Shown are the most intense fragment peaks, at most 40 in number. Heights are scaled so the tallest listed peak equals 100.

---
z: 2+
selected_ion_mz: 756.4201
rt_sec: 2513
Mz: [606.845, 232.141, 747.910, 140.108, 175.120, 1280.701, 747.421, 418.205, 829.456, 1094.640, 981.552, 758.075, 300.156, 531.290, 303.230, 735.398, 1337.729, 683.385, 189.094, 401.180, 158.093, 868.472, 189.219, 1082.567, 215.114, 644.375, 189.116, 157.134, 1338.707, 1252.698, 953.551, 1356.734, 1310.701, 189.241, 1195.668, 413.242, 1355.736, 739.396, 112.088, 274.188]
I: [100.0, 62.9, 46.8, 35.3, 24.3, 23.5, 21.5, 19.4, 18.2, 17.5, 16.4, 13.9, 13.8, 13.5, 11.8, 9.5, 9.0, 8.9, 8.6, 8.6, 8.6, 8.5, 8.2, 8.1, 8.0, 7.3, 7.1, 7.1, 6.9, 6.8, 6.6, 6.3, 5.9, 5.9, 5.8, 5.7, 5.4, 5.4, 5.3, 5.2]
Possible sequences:
* K[Propionyl]DLNRGQIIGEGR - 85%
* something else - 15%
Calculated monoisotopic mass: 1510.8216 Da
Precursor mass error: +2.7 ppm
Intensity explained: 78%
Backbone bonds with an ion: 8 of 12
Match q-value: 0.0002
Neutral mass: 1510.826 Da
Stretches of unproven order: K1-D2, N4-R5, G6-Q7, G10-E11
Fragment annotation:
112.088,Imm-R-NH3
157.134,a1
158.093,y1-NH3
175.120,y1
215.114,y2-NH3
232.141,y2
300.156,b2
401.180,y4-NH3
413.242,b3
418.205,y4
531.290,y5
606.845,y11++
644.375,y6
683.385,b5
747.421,p-H2O++
747.910,p-NH3++
829.456,y8
868.472,b7
953.551,a8
981.552,b8
1082.567,y10-NH3
1094.640,b9
1195.668,y11-NH3
1252.698,a11
1280.701,b11
1337.729,b12

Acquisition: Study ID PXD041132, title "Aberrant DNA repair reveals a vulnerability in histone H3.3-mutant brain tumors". Organism of origin: Homo sapiens. Sample conditions: strain: U2OS; material: cells (histone gel bands from total extract). The digesting enzyme was trypsin. The peptide ions were fragmented by HCD; the mass spectrometer was Q Exactive HF.